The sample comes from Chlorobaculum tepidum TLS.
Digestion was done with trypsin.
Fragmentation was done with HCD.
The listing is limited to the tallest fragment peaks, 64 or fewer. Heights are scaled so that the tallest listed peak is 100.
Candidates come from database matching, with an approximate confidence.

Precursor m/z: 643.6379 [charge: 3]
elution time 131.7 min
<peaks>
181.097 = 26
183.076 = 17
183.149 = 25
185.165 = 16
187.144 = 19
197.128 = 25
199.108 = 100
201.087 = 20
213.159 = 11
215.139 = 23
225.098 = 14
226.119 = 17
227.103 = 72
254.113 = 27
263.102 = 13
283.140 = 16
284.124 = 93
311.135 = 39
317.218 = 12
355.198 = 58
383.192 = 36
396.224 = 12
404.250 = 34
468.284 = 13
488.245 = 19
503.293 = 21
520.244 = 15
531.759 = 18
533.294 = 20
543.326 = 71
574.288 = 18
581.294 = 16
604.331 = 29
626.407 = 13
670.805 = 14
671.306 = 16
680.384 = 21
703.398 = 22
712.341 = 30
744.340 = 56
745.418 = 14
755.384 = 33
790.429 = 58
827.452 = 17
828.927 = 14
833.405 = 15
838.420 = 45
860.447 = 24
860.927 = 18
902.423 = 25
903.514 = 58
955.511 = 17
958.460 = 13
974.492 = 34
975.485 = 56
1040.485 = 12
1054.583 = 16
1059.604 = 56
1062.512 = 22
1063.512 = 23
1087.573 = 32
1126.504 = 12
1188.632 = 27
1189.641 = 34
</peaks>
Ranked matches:
#1 EAAGLFDVSHM(+15.99)GNFYVR, 0.90
Mods: oxidation on M11
Molecular formula: C86H125N23O26S
Monoisotopic mass: 1927.8887 Da
Error: +1.7 ppm
Organism: Chlorobaculum tepidum
Measured neutral mass: 1927.892 Da
Order taken from the database: E1-A2, A3-L5, D7-V8, G12-R17
Fragment ions: 975.49 y_8-CH4SO, 744.34 y_12^2, 838.42 y_7-CH4SO, 311.14 b_4-H2O, 755.38 y_6, 712.34 y_12-CH4SO^2, 254.11 b_3-H2O, 902.42 y_7, 1063.51 y_9-CH4SO+i, 1062.51 y_9-CH4SO, 201.09 b_2, 488.25 y_8-CH4SO^2, 183.08 b_2-H2O, 671.31 y_11^2+i, 520.24 y_8^2, 670.81 y_11^2, 1126.50 y_9